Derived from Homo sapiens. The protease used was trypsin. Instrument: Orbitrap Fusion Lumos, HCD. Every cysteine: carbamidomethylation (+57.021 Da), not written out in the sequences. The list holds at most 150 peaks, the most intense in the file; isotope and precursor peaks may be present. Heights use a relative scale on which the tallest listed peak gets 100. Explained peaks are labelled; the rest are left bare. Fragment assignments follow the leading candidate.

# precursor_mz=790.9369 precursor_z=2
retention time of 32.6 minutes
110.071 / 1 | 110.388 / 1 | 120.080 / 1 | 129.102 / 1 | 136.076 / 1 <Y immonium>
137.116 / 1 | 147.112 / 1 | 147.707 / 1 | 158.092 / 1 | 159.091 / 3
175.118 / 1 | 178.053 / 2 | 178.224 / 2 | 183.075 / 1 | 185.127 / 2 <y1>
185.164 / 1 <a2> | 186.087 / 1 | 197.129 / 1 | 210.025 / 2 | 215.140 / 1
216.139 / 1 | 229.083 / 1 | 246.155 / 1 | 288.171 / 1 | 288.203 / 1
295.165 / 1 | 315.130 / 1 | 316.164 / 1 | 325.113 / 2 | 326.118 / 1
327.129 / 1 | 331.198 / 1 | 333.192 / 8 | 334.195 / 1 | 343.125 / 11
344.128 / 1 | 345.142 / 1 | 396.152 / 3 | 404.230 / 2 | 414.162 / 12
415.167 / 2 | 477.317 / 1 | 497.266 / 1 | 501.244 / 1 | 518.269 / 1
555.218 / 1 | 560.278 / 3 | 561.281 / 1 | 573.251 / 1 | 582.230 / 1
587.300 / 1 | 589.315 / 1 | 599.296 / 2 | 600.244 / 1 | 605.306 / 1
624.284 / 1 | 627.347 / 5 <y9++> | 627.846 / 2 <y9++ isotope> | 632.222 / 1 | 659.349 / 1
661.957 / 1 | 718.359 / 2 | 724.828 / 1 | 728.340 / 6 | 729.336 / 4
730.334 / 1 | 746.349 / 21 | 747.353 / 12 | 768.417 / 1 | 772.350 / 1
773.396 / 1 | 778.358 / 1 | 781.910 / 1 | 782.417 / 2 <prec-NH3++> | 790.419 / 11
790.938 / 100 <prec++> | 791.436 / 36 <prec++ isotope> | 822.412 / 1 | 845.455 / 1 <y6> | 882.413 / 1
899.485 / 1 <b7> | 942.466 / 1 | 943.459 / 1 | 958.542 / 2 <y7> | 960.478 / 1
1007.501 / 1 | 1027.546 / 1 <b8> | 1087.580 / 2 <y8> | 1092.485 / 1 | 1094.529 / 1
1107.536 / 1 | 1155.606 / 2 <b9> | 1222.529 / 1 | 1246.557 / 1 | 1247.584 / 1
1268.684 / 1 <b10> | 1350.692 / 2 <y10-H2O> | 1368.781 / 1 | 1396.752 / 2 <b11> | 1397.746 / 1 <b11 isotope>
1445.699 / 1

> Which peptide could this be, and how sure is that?
VIDR(+10.01)ELYQQLQR(+10.01) (confident, 99%)

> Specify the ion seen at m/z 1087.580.
What appears at m/z 1087.580 is y8, namely the last 8 residues (ELYQQLQR), charge 1+.

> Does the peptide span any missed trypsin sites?
None were missed.